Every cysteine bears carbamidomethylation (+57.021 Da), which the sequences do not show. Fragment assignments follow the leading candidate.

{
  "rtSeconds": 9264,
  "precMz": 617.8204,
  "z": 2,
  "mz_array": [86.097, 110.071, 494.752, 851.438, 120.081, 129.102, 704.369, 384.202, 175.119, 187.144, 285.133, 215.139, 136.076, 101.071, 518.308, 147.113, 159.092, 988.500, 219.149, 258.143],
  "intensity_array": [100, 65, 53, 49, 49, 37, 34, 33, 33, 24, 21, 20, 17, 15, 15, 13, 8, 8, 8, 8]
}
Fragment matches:
* 175.119 = y1 +R
* 518.308 = y4 +PFV
* 704.369 = y6 +GE
* 851.438 = y7 +F
* 988.500 = y8 +H
* 494.752 = y8²⁺
* 384.202 = b3 +VFH
* 219.149 = a2
* 285.133 = int FH
* 110.071 = H immonium
* 120.081 = F immonium
Best match: VFHFGEPFVR
Confidence: very high
Competing matches: nothing close
Modifications: none
Chemical formula: C61H83N15O13
Theoretical neutral mass: 1233.6295 Da
Precursor mass error: -2.6 ppm
Explained intensity: 60%
Bond coverage: 5 of 9
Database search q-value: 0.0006
Protein: Lysine--tRNA ligase (lysS, Q88MS3)
Position in protein: 312-321
Protein's organism: Pseudomonas putida
Neutral mass: 1233.626 Da
Stretches of unproven order: V1-F2, G5-E6, P7-V9

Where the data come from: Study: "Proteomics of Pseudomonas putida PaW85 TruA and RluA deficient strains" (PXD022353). Species sampled: Pseudomonas putida KT2440. Experimental condition: strain: PaW85 (KT2440 isogenic); material: whole cells; genotype: wild type; medium: M9 glucose + casamino acids; time: mid-log phase. Digestion protease: trypsin. Mass spectrometer: LTQ Orbitrap XL.